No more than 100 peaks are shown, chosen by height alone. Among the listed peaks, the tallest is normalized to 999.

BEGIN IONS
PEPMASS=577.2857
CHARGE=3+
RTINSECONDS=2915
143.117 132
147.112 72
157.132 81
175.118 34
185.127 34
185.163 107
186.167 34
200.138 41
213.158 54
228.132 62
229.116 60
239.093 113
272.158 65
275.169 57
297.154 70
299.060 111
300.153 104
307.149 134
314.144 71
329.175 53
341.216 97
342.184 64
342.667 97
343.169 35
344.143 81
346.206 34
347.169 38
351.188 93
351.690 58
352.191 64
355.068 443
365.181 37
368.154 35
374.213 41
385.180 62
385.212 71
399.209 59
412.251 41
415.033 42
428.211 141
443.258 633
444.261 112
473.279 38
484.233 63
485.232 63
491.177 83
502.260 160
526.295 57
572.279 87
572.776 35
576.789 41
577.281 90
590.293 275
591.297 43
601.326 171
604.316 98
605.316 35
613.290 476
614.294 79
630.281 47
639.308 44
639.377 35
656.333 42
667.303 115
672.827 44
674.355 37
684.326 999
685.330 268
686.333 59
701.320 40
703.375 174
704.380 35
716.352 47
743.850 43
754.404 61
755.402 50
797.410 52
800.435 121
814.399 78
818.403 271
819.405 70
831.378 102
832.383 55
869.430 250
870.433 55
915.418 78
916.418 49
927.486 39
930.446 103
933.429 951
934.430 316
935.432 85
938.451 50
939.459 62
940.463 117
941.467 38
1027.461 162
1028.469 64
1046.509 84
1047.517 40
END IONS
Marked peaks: {"684.326": "b6", "933.429": "y8", "443.258": "y4", "613.290": "b5", "934.430": "y8 iso1", "590.293": "y5", "818.403": "y7", "685.330": "b6 iso1", "869.430": "y8-CH4SO", "703.375": "y6", "1027.461": "b9", "428.211": "b3", "143.117": "a1", "667.303": "b6-NH3", "444.261": "y4 iso1", "300.153": "b2", "577.281": "prec+++", "935.432": "y8 iso2", "1046.509": "y9", "491.177": "int DDLM[Oxidation]", "157.132": "int AI-CO", "344.143": "int IDD", "614.294": "b5 iso1", "915.418": "y8-H2O", "147.112": "y1", "314.144": "int QGQ", "297.154": "int PAQ", "819.405": "y7 iso1", "272.158": "a2", "1028.469": "b9 iso1", "385.180": "int QGQA", "754.404": "y7-CH4SO", "229.116": "int ID", "686.333": "b6 iso2", "526.295": "y5-CH4SO", "275.169": "y2", "870.433": "y8-CH4SO iso1", "797.410": "b7", "755.402": "y7-CH4SO iso1", "916.418": "y8-H2O iso1", "591.297": "y5 iso1", "656.333": "a6", "1047.517": "y9 iso1", "639.377": "y6-CH4SO", "704.380": "y6 iso1", "346.206": "y3", "185.127": "int AI"}
Top candidate: [Carbamidomethyl]-LEQGQAIDDLM[Oxidation]PAQK (medium)
Neutral mass: 1728.835 Da

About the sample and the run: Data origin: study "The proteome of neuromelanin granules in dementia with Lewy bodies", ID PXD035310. In terms of species, the sample is from Homo sapiens. Protease for the digest: trypsin. Fragmentation was carried out by HCD, with Orbitrap Fusion Lumos as the instrument.